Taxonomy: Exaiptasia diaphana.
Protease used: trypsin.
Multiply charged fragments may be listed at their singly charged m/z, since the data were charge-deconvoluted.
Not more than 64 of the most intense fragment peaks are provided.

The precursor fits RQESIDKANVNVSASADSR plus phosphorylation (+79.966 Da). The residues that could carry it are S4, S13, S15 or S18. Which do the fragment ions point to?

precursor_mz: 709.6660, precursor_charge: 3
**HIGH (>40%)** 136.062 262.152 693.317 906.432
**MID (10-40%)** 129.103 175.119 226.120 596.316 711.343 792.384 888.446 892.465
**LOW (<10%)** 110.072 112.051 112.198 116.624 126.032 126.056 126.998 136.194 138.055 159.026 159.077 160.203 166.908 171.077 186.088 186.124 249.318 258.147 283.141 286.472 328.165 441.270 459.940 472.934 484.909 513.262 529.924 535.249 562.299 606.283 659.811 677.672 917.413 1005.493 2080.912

The residue carrying it is S4: RQES[Phospho]IDKANVNVSASADSR. On the basis of y(7) at 693.317, y(8) at 792.384 and y(9) at 906.432, the site that fits is S4, not S13. S4 accounts for y(7) at 693.317, y(8) at 792.384 and y(9) at 906.432, which S15 cannot do. The fragment evidence, y(2) at 262.152, y(7) at 693.317 and y(9) at 906.432, agrees with S4 but not with S18.

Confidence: firm, 99%
Fragment assignments: 693.317 (y(7)) | 262.152 (y(2)) | 906.432 (y(9)) | 792.384 (y(8)) | 596.316 (b(5)-H3PO4) | 711.343 (b(6)-H3PO4) | 175.119 (y(1)) | 1005.493 (y(10)) | 606.283 (y(6)) | 535.249 (y(5)) | 562.299 (b(10)-H3PO4++) | 186.088 (int AN) | 328.165 (int NVN) | 159.077 (int SA) | 258.147 (int VSA)